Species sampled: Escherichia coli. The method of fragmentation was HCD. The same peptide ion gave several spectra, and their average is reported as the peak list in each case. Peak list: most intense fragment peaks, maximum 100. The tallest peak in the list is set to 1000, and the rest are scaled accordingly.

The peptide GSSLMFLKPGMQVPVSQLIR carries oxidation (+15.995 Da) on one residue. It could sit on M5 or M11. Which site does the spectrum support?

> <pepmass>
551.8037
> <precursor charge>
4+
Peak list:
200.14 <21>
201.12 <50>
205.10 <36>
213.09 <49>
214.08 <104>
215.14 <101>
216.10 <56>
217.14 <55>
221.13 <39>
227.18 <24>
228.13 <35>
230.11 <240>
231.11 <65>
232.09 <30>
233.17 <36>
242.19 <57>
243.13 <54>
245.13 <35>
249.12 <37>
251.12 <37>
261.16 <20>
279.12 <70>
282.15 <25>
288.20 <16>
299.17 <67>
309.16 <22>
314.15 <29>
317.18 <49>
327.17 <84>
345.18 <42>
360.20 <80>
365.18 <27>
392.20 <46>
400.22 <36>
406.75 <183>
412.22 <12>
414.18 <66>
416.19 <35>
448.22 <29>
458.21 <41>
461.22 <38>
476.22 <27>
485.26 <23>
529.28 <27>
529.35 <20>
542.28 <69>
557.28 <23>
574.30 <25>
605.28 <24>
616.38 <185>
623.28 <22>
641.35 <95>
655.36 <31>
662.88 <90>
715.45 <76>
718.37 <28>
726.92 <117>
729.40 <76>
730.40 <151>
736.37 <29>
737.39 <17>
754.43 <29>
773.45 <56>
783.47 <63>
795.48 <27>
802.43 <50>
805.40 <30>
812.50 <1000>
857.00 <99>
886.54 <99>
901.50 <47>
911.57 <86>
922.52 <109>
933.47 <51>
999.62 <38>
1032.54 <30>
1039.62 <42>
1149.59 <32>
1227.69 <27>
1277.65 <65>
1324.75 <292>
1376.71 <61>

The site is M5: GSSLM(ox)FLKPGMQVPVSQLIR. The fragment evidence, y13(2+) at 726.92, y15(2+) at 857.00 and y12 at 1324.75, agrees with M5 but not with M11.

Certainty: strong
Competing matches: GSSLMFLKPGM(ox)QVPVSQLIR - very weak
Interpreted peaks (top candidate):
200.14	internal QV-28
201.12	internal SL
214.08	b3-18
216.10	internal SQ
227.18	internal LI
228.13	internal QV
232.09	b3
233.17	internal FL-28
242.19	internal LK
261.16	internal FL
288.20	y2
317.18	a4
327.17	b4-18
345.18	b4
406.75	y7(2+)
412.22	internal PVSQ
414.18	internal PGMQ
416.19	internal GMQV
529.35	y4
616.38	y5
662.88	y12(2+)
715.45	y6
726.92	y13(2+)
736.37	b14-18(2+)
783.47	y14(2+)
795.48	y7-17
812.50	y7
857.00	y15(2+)
911.57	y8
1039.62	y9
1227.69	y11
1324.75	y12